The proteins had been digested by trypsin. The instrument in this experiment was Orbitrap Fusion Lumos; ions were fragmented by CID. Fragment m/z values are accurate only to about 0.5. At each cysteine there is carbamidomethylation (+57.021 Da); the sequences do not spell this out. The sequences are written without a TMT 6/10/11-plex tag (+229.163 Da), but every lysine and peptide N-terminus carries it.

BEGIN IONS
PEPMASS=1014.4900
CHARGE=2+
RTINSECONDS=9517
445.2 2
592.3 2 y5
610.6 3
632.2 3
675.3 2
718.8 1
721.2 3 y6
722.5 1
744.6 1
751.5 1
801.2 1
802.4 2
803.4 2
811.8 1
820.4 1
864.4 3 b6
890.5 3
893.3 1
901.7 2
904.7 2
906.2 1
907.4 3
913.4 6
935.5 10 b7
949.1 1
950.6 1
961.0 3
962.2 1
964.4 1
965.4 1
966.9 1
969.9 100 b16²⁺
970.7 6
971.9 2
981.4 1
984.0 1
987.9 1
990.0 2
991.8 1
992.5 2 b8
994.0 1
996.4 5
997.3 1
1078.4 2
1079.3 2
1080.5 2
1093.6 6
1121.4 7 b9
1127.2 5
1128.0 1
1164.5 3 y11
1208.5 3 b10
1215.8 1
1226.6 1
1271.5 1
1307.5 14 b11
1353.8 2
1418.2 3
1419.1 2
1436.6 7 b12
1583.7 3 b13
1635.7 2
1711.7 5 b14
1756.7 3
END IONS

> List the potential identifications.
YGEDGLAGESVEFQNLA
Match probability: 99%

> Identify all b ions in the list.
b6, b7, b8, b9, b10, b11, b12, b13, b14 and b16.